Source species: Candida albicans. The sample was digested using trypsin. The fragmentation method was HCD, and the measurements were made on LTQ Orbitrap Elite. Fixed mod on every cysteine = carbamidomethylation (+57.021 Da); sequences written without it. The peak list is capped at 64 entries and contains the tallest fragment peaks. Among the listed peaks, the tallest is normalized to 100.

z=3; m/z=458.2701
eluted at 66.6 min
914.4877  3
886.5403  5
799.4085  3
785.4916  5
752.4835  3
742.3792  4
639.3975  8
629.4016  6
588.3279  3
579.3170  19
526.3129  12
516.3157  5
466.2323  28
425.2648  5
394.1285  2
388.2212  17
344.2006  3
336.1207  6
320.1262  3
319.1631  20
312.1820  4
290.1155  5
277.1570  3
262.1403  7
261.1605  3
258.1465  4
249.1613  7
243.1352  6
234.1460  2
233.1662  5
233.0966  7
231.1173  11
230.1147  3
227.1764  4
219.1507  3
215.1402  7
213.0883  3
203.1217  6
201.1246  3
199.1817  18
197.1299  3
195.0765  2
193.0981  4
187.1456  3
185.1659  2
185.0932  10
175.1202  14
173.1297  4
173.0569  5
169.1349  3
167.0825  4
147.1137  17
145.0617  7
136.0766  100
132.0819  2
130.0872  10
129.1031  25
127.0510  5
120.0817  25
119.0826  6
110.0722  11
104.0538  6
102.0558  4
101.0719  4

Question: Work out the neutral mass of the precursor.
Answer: M = (m/z − 1.00728) × 3 = 1371.788 Da.

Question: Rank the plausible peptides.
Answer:
1. LLEMTGVIKPGSK - 99%

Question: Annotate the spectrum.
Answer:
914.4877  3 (n/a)
886.5403  5 (y(9)+)
799.4085  3 (n/a)
785.4916  5 (y(8)+)
752.4835  3 (n/a)
742.3792  4 (n/a)
639.3975  8 (n/a)
629.4016  6 (y(6)+)
588.3279  3 (n/a)
579.3170  19 (n/a)
526.3129  12 (n/a)
516.3157  5 (y(5)+)
466.2323  28 (n/a)
425.2648  5 (n/a)
394.1285  2 (n/a)
388.2212  17 (y(4)+)
344.2006  3 (n/a)
336.1207  6 (n/a)
320.1262  3 (n/a)
319.1631  20 (n/a)
312.1820  4 (n/a)
290.1155  5 (n/a)
277.1570  3 (n/a)
262.1403  7 (n/a)
261.1605  3 (n/a)
258.1465  4 (n/a)
249.1613  7 (n/a)
243.1352  6 (n/a)
234.1460  2 (y(2)+)
233.1662  5 (n/a)
233.0966  7 (n/a)
231.1173  11 (n/a)
230.1147  3 (n/a)
227.1764  4 (b(2)+)
219.1507  3 (n/a)
215.1402  7 (n/a)
213.0883  3 (n/a)
203.1217  6 (n/a)
201.1246  3 (n/a)
199.1817  18 (a(2)+)
197.1299  3 (n/a)
195.0765  2 (n/a)
193.0981  4 (n/a)
187.1456  3 (n/a)
185.1659  2 (n/a)
185.0932  10 (n/a)
175.1202  14 (n/a)
173.1297  4 (n/a)
173.0569  5 (n/a)
169.1349  3 (n/a)
167.0825  4 (n/a)
147.1137  17 (y(1)+)
145.0617  7 (n/a)
136.0766  100 (n/a)
132.0819  2 (n/a)
130.0872  10 (y(1)-NH3+)
129.1031  25 (y(1)-H2O+)
127.0510  5 (n/a)
120.0817  25 (n/a)
119.0826  6 (n/a)
110.0722  11 (n/a)
104.0538  6 (imm M)
102.0558  4 (imm E)
101.0719  4 (n/a)
Probably mixed in: DGYLFGDK/2 at m/z 457.72, with b(2)+ 173.0569, y(2)+ 262.1403, y(3)+ 319.1631, b(3)+ 336.1207, y(4)+ 466.2323, y(5)+ 579.3170, y(6)+ 742.3792